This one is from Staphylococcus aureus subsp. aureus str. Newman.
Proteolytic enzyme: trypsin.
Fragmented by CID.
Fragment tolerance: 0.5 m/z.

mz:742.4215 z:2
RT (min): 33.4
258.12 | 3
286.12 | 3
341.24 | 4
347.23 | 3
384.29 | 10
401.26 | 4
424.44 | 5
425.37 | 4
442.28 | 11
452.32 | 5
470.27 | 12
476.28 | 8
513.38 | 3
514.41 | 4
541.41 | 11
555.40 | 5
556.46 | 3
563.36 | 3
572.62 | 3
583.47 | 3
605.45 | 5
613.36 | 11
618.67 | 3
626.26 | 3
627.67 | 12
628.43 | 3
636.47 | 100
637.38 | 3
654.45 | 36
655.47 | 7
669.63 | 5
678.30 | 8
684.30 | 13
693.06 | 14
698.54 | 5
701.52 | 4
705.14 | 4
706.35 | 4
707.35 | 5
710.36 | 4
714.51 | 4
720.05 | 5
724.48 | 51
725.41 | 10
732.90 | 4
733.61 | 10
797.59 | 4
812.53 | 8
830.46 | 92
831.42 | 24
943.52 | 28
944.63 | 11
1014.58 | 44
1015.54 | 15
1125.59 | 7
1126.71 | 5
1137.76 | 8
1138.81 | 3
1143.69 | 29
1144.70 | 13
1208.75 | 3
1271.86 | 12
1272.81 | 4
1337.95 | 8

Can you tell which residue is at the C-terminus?
That is lysine (K).

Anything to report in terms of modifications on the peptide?
Modifications to report: none.

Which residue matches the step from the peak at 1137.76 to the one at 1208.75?
The gap amounts to 70.99; the matching residue is alanine (A) at residue mass 71.04.

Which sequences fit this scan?
VIKEALPKEEAEK (prob. 0.99)

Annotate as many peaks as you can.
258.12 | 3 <y2-H2O>
286.12 | 3 <?>
341.24 | 4 <b3>
347.23 | 3 <y3>
384.29 | 10 <?>
401.26 | 4 <?>
424.44 | 5 <?>
425.37 | 4 <?>
442.28 | 11 <a4>
452.32 | 5 <b4-H2O>
470.27 | 12 <b4>
476.28 | 8 <y4>
513.38 | 3 <a5>
514.41 | 4 <?>
541.41 | 11 <b5>
555.40 | 5 <?>
556.46 | 3 <?>
563.36 | 3 <?>
572.62 | 3 <?>
583.47 | 3 <?>
605.45 | 5 <y5>
613.36 | 11 <?>
618.67 | 3 <?>
626.26 | 3 <?>
627.67 | 12 <y11-H2O++>
628.43 | 3 <?>
636.47 | 100 <y11++ or b6-H2O>
637.38 | 3 <?>
654.45 | 36 <b6>
655.47 | 7 <b6 13C>
669.63 | 5 <?>
678.30 | 8 <?>
684.30 | 13 <?>
693.06 | 14 <y12++>
698.54 | 5 <?>
701.52 | 4 <?>
705.14 | 4 <?>
706.35 | 4 <?>
707.35 | 5 <?>
710.36 | 4 <?>
714.51 | 4 <?>
720.05 | 5 <?>
724.48 | 51 <?>
725.41 | 10 <?>
732.90 | 4 <?>
733.61 | 10 <prec-H2O++>
797.59 | 4 <?>
812.53 | 8 <y7-H2O>
830.46 | 92 <y7>
831.42 | 24 <y7 13C>
943.52 | 28 <y8>
944.63 | 11 <y8 13C>
1014.58 | 44 <y9>
1015.54 | 15 <y9 13C>
1125.59 | 7 <y10-H2O>
1126.71 | 5 <y10-H2O 13C>
1137.76 | 8 <b10>
1138.81 | 3 <b10 13C>
1143.69 | 29 <y10>
1144.70 | 13 <y10 13C>
1208.75 | 3 <b11>
1271.86 | 12 <y11>
1272.81 | 4 <y11 13C>
1337.95 | 8 <?>

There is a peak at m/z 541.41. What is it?
You are looking at b5 at m/z 541.41, which corresponds to the first 5 residues (VIKEA), charge 1+.

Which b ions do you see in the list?
b3, b4, b5, b6, b10 and b11.